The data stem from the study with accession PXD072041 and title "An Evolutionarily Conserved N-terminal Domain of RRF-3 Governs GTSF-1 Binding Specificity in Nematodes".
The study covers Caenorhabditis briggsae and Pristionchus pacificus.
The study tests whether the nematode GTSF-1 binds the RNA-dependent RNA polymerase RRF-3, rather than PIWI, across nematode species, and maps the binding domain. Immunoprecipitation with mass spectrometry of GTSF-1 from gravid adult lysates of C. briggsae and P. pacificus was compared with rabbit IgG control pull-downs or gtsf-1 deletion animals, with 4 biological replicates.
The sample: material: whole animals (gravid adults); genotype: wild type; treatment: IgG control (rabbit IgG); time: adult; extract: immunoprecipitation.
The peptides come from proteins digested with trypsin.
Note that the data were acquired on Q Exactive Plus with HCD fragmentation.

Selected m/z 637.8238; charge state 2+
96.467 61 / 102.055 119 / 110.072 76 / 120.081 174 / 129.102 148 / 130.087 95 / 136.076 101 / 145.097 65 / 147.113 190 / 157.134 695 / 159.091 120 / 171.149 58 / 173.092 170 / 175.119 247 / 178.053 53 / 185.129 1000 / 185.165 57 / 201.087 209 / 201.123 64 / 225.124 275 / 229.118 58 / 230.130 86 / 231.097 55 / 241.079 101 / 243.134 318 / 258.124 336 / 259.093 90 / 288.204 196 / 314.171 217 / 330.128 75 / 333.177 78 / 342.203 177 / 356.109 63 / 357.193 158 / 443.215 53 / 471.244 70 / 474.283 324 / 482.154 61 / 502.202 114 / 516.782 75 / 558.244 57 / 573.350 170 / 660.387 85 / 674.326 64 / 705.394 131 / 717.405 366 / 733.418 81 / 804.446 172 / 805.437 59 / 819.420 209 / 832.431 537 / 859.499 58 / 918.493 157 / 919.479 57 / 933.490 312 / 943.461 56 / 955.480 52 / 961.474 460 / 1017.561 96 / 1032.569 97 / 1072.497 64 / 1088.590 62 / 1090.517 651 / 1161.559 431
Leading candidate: IAEEDGSVWLR [99%]
Mods: none | Chemical formula: C56H87N15O19 | Calculated monoisotopic mass: 1273.6303 Da | Mass error: +2.2 ppm | Bond coverage: 10 of 10 | Source protein: Gcn-1 (WBGene00092102, A0A2A6BR36) | Location: 678-688 | Taxon: Pristionchus pacificus
Identified fragments:
imm E	102.055
a2	157.134
imm W	159.091
int. AE-CO	173.092
y1	175.119
b2	185.129
int. AE	201.087
int. EE-CO	231.097
int. EE	259.093
y2	288.204
b3	314.171
int. AEE	330.128
b4	443.215
y3	474.283
b5	558.244
y4	573.350
y5	660.387
y6	717.405
y7	832.431
y8-H2O	943.461
y8	961.474
y9	1090.517
y10	1161.559